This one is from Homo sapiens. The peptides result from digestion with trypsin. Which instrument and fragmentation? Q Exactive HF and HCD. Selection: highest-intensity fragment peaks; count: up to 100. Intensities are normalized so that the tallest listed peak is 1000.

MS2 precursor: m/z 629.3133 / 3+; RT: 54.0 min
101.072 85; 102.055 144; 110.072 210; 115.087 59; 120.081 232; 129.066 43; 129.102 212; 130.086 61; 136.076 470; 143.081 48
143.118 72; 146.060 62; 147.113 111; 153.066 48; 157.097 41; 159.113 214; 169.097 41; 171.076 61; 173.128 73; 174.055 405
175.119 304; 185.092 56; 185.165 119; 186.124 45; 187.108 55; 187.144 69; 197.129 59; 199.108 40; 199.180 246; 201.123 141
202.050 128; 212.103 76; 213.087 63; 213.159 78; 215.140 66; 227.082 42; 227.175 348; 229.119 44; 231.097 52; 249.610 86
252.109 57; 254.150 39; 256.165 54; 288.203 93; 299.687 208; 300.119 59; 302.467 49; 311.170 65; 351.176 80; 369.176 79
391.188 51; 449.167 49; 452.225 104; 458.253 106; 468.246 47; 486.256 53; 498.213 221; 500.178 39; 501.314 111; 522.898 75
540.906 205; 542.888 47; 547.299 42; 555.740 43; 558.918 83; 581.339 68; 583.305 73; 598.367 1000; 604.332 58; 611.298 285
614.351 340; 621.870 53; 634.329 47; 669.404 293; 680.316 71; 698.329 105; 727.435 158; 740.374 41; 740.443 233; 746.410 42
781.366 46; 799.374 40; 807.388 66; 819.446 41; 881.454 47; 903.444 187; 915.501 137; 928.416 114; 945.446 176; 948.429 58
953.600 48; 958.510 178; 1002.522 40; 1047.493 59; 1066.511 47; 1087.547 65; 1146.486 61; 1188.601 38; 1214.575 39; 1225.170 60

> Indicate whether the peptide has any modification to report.
Yes, oxidation on M4 and dioxidation on W9.

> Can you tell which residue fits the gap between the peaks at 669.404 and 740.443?
Taking the difference yields 71.039, in agreement with alanine (A), residue mass 71.037.

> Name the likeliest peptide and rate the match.
HNVM[Oxidation]ISTEW[Dioxidation]AAPNVLR
Confidence in the match: 90%

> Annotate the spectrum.
mz,ion
102.06,imm. E
110.07,imm. H
175.12,y1
249.61,b4++
252.11,b2
288.20,y2
299.69,y5++
311.17,int. PNV
351.18,b3
391.19,b7-H2O++
449.17,int. TEW[Dioxidation]
498.21,b4
501.31,y4
547.30,b5-CH4SO
581.34,y5-NH3
583.31,a5
598.37,y5
611.30,b5
634.33,b6-CH4SO
669.40,y6
680.32,b6-H2O
698.33,b6
740.44,y7
781.37,b7-H2O
799.37,b7
928.42,b8
958.51,y8
1087.55,y9
1146.49,b9
1188.60,y10

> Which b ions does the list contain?
b2, b3, b4, b5, b6, b7, b8 and b9.

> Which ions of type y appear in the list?
y1, y2, y4, y5, y6, y7, y8, y9 and y10.